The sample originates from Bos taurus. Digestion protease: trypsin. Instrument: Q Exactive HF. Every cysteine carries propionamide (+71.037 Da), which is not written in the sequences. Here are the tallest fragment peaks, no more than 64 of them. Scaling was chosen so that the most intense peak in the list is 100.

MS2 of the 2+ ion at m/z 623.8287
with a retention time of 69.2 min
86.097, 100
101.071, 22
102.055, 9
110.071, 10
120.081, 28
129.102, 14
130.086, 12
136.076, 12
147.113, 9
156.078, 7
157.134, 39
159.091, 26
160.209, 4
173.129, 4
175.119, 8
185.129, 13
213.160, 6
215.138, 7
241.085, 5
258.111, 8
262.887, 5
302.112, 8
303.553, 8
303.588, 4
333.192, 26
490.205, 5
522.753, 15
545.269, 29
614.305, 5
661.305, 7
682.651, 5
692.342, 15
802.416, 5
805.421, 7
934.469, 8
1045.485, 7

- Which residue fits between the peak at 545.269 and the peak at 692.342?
  That is a gap of 147.073, so it matches phenylalanine (F) (residue mass 147.068).

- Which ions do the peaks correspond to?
  86.097: immonium L/I
101.071: immonium Q
102.055: immonium E
120.081: immonium F
129.102: y1-H2O
130.086: y1-NH3
147.113: y1
157.134: a2
159.091: immonium W
185.129: b2
302.112: int. DW
333.192: y2
522.753: y8-H2O++
545.269: y4
692.342: y5
805.421: y6
934.469: y7
1045.485: y8-NH3

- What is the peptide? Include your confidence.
  ALQELFPDWK (prob. 99%)

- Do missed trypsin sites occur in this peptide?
  There are none.